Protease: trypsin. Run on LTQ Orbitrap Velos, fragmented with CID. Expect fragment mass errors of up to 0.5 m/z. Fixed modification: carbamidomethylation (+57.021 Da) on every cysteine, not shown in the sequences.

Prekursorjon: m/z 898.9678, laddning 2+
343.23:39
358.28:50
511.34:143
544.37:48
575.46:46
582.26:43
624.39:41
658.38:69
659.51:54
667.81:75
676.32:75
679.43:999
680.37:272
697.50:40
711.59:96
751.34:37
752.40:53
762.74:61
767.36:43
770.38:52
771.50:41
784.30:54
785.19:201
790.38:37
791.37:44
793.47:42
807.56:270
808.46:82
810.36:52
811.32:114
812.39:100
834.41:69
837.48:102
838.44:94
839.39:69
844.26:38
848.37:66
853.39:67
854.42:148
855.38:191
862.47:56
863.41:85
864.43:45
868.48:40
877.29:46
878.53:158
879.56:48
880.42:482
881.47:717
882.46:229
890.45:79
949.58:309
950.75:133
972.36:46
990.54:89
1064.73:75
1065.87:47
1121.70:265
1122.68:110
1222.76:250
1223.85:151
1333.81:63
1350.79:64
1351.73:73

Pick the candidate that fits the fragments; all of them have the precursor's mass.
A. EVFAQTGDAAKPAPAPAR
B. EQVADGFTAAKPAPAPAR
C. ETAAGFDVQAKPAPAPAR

A
Counting the matched b and y ions gives 19 for A, 12 for B and 11 for C.

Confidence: 0.99
Identified fragments: y3 (343.23); y5 (511.34); y6 (582.26); y7 (679.43); y8 (807.56); y9 (878.53); y10 (949.58); y11 (1064.73); y12 (1121.70); y13 (1222.76); y14 (1350.79); y15^2 (711.59); y16^2 (785.19); b5 (575.46); b6 (676.32); b8 (848.37); b10 (990.54); y14-NH3 (1333.81); b3-H2O (358.28); b6-H2O (658.38); y7 M+1 (680.37); y8 M+1 (808.46); y9 M+1 (879.56); y10 M+1 (950.75); y11 M+1 (1065.87); y12 M+1 (1122.68); y13 M+1 (1223.85)